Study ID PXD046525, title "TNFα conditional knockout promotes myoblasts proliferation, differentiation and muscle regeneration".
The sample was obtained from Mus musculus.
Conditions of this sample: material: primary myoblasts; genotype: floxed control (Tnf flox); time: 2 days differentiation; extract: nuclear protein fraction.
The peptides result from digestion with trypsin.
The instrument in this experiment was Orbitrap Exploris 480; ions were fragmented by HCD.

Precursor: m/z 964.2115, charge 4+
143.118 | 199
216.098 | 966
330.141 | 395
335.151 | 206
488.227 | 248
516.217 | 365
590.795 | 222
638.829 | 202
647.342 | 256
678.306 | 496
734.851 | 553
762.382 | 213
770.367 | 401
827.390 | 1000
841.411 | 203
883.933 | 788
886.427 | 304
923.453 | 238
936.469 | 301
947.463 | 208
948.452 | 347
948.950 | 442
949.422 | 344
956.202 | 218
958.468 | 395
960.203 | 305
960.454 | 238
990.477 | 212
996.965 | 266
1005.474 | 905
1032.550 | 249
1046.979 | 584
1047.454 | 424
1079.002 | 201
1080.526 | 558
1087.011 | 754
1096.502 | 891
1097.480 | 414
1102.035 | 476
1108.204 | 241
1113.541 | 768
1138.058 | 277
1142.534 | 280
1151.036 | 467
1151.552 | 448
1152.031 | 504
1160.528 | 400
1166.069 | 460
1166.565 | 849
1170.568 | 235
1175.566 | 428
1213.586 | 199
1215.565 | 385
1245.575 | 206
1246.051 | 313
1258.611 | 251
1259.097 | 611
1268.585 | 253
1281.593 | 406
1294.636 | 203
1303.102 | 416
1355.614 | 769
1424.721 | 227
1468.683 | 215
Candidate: TNNWVNRPPTLMEQYNEINAISTAC(cam)SSGLKEC(cam)R
ID confidence: 99%
Modifications: carbamidomethylation on C25 and carbamidomethylation on C32
Chemical formula: C161H257N49O55S3
Monoisotopic mass: 3852.7982 Da
Explained intensity: 59%
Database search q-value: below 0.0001
Source protein: Aminopeptidase N (Anpep, P97449)
Protein positions: 736-768
Protein's organism: Mus musculus
Order taken from the database: T1-N2, N6-R7, P8-T10, T23-A24, G28-E31, C32-R33
Fragment matches: 335.15 is y2, 762.38 is y6, 936.47 is y8, 1096.50 is y9, 1268.59 is y11, 1355.61 is y12, 678.31 is y12(2+), 1468.68 is y13, 734.85 is y13(2+), 770.37 is y14(2+), 827.39 is y15(2+), 883.93 is y16(2+), 948.45 is y17(2+), 1005.47 is y18(2+), 1087.01 is y19(2+), 1151.04 is y20(2+), 1215.57 is y21(2+), 990.48 is y26(3+), 1080.53 is y28(3+), 1113.54 is y29(3+), 1175.57 is y30(3+), 1213.59 is y31(3+), 216.10 is b2, 330.14 is b3, 516.22 is b4, 590.80 is b10(2+), 647.34 is b11(2+), 1424.72 is b12, 841.41 is b14(2+), 996.97 is y18-NH3(2+), 1142.53 is y20-NH3(2+), 638.83 is b11-NH3(2+), 488.23 is a4, 948.95 is y17(2+)+i